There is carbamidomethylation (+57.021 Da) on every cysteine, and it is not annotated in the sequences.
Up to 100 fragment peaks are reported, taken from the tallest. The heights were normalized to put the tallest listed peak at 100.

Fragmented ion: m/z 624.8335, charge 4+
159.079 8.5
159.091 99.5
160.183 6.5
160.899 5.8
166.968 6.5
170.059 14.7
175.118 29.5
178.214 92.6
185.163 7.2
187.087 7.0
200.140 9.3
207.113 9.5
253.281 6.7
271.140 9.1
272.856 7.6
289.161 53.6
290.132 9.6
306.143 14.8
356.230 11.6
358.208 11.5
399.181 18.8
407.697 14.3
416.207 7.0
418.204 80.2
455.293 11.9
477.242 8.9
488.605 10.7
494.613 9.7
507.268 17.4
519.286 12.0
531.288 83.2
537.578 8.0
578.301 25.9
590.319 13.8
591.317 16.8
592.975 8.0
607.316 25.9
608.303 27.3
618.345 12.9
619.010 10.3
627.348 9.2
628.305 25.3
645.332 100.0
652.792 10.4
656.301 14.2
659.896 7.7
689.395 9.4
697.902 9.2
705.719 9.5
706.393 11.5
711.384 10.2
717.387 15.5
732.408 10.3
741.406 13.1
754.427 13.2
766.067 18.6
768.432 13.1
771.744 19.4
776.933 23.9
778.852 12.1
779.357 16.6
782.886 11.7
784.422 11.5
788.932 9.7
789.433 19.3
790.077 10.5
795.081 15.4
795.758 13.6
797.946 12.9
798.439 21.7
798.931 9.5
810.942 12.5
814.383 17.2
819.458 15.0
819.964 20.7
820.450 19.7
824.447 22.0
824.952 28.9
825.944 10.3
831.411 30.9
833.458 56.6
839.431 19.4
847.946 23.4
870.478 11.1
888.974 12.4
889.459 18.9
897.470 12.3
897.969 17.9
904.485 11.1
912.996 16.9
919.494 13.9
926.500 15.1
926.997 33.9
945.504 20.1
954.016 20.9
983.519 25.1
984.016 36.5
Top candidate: (ac)-AAYK(gg)LVLIRHGESAWNLENR
Probability correct: 0.99
Mods: acetylation on the N-terminus and a diglycine remnant of ubiquitin on K4
Formula: C111H174N34O32
Calculated mass: 2495.3033 Da
Error: +0.6 ppm
Matched intensity: 51%
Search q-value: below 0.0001
Protein: Phosphoglycerate mutase 1 (PGAM1, P18669)
Position in protein: 2-21
Organism: Homo sapiens
Observed mass: 2495.305 Da
Residues whose order the peaks leave open: A2-K4, L7-E12
Fragment ions: 159.09 = imm. W | 175.12 = y1 | 289.16 = y2 | 356.23 = int. K(gg)L | 407.70 = y6-17^2+ | 416.21 = y6^2+ | 418.20 = y3 | 477.24 = int. AYK(gg) | 531.29 = y4 | 628.31 = y5-17 | 645.33 = y5 | 754.43 = b12^2+ | 782.89 = y13-17^2+ | 784.42 = b6-18 | 788.93 = b13-18^2+ | 789.43 = b13-17^2+ | 795.08 = y19^3+ | 797.95 = b13^2+ | 814.38 = y6-17 | 824.45 = b14-18^2+ | 824.95 = b14-17^2+ | 831.41 = y6 | 833.46 = b14^2+ | 839.43 = y14-17^2+ | 847.95 = y14^2+ | 888.97 = y15-17^2+ | 897.47 = y15^2+ | 897.97 = y15^2+ 13C | 926.50 = b15^2+ | 945.50 = y16-17^2+ | 954.02 = y16^2+ | 983.52 = b16^2+ | 984.02 = b16^2+ 13C

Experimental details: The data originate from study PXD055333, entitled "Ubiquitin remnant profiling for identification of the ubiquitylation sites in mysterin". Sampled organism(s): Homo sapiens. Proteolytic enzyme: trypsin. Fragmentation: HCD; instrument: Orbitrap Fusion Lumos.